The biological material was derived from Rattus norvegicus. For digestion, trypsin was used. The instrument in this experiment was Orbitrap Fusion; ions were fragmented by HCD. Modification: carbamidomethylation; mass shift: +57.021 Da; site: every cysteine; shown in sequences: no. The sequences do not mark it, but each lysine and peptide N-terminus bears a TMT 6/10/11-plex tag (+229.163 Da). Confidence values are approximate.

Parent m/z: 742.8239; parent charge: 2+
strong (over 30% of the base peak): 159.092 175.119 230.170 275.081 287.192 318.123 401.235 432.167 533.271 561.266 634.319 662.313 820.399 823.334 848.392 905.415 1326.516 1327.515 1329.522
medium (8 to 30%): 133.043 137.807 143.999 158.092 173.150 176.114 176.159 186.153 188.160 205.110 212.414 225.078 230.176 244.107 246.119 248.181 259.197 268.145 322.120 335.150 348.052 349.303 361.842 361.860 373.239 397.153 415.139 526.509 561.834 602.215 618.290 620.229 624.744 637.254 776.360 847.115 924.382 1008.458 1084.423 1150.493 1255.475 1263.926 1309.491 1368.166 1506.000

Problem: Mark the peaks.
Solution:
ion	m/z
y1+ +R	175.12
y2+ +C	335.15
y5+ +GMN	637.25
y6+ +W	823.33
y7+ +T	924.38
y8+ +C	1084.42
b1+ +G	287.19
b2+ +N	401.24
b3+ +C	561.27
b4+ +T	662.31
b5+ +W	848.39
b6+ +G	905.42
b8+ +MN	1150.49
y1-NH3+	158.09
y2-NH3+	318.12
y3-NH3+	432.17
y5-NH3+	620.23
a1+	259.20
a2+	373.24
a3+	533.27
a4+	634.32
a5+	820.40
WG internal	244.11
NC internal	275.08
Imm-C(cam)	133.04
Imm-W	159.09
intact tag	230.17

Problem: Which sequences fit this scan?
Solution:
1. GNCTWGMNCR (0.99)

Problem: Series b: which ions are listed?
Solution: b1, b2, b3, b4, b5, b6 and b8.

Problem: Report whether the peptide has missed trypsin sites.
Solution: None present.

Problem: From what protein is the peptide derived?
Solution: Zinc finger CCCH domain-containing protein 18 (Zc3h18, Q6TQE1), residues 225 to 234.